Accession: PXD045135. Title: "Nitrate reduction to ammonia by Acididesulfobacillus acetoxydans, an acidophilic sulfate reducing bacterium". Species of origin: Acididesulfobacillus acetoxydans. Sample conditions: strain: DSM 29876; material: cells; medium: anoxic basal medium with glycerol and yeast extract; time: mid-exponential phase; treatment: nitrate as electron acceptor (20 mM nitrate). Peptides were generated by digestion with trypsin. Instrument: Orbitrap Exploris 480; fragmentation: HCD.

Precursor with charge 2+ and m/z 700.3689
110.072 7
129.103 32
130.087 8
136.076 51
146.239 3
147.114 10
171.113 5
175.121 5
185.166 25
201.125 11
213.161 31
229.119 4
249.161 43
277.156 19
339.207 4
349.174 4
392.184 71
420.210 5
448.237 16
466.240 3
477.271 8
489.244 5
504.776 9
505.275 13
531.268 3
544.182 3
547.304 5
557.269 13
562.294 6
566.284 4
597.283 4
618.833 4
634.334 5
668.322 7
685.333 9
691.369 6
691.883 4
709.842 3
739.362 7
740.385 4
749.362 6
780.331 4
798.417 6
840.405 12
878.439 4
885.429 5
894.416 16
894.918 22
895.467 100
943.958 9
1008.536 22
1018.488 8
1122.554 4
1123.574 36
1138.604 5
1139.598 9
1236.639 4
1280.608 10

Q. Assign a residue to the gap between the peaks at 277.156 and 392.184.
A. The step is 115.028; aspartate (D) has residue mass 115.027 and matches it.

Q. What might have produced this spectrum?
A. YLDLPLQHASDK
Reliability: confident, 99%

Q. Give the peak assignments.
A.
Imm-H	110.072
y1-H2O	129.103
y1-NH3	130.087
Imm-Y	136.076
y1	147.114
internal-LD-CO	201.125
internal-LD	229.119
a2	249.161
b2	277.156
internal-PLQ	339.207
y3	349.174
b3	392.184
y4	420.210
y8^2	448.237
a4	477.271
y9^2	504.776
b4	505.275
internal-PLQHA	547.304
y5	557.269
y10^2	562.294
y11^2	618.833
internal-PLQHAS	634.334
y6	685.333
p-H2O^2	691.369
y7	798.417
y8-NH3	878.439
y8	895.467
y9	1008.536
y10	1123.574
b10	1138.604
Likely co-fragmented peptide: VIVPDSAHGTNPATAAMAGYR/3 at m/z 700.35, with y1 175.121, b2 213.161, y4 466.240, y5 597.283, y6 668.322, y7 739.362, y8 840.405, y13 1280.608